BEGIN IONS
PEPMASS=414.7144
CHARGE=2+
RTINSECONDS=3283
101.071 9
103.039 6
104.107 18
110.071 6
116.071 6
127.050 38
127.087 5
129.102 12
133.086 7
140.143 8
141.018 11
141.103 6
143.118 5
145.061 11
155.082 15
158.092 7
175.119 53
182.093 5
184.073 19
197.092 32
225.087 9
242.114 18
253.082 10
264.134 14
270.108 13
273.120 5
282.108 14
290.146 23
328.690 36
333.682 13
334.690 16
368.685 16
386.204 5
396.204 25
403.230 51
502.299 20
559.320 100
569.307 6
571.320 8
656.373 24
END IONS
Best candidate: (+57.02)-DPGVLDR
ID confidence: moderate
Alternatives: D(+57.02)PGVLDR - very weak
Localization is not certain.
Source protein: Protein S100-A11 (S100A11, P31949); Residues: 56-62; Neutral mass: 827.414 Da
Explained peaks for the first candidate: 175.119 = y1; 290.146 = y2; 403.230 = y3; 502.299 = y4; 559.320 = y5; 656.373 = y6; 328.690 = y6^2; 270.108 = b2; 158.092 = y1-NH3; 273.120 = y2-NH3; 386.204 = y3-NH3; 145.061 = a1; 242.114 = a2; 127.087 = PG-CO internal; 155.082 = PG internal

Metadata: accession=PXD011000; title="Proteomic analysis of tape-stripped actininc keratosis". Taxon: Homo sapiens. Proteolytic enzyme: trypsin. Instrument used: Q Exactive. Fragmentation used: HCD.